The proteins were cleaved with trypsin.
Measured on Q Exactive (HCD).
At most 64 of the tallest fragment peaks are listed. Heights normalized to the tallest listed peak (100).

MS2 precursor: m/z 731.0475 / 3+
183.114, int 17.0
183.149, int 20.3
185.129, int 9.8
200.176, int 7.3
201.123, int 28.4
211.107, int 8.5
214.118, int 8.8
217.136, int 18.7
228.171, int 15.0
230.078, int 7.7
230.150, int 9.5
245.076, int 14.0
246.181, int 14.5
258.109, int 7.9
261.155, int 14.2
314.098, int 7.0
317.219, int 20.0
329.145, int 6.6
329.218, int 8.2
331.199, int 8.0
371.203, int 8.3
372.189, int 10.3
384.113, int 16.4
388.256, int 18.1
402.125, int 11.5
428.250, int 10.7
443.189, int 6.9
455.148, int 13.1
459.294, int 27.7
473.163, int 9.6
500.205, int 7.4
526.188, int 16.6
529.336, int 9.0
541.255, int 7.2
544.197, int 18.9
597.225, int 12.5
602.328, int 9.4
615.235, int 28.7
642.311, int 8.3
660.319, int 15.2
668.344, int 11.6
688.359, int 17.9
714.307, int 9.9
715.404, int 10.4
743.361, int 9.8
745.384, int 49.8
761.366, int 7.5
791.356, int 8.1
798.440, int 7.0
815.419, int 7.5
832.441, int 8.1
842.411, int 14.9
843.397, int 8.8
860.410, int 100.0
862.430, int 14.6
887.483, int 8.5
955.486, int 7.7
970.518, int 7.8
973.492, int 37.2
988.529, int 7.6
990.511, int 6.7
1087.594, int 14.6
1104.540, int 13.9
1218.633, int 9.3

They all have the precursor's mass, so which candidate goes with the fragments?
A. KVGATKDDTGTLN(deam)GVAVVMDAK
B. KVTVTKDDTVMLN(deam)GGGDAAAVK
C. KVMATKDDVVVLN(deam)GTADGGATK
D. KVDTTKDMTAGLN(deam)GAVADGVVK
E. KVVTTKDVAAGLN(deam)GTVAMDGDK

B
Matched b and y ions: 4 for A, 17 for B, 4 for C, 3 for D and 3 for E.

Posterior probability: 99%
Fragment annotation: internal VT-H2O = 183.114; a2 = 200.176; internal VT = 201.123; internal AAA = 214.118; b2 = 228.171; internal N(deam)GG = 230.078; y5 2+ = 230.150; y2 = 246.181; internal DAA = 258.109; y3 = 317.219; internal DAAA = 329.145; b3 = 329.218; y4 = 388.256; y5 = 459.294; b5 = 529.336; y8 = 688.359; y9 = 745.384; y10 = 860.410; b8 = 887.483; y11-H2O = 955.486; b9-H2O = 970.518; y11 = 973.492; b9 = 988.529; b10 = 1087.594; y12 = 1104.540; b11 = 1218.633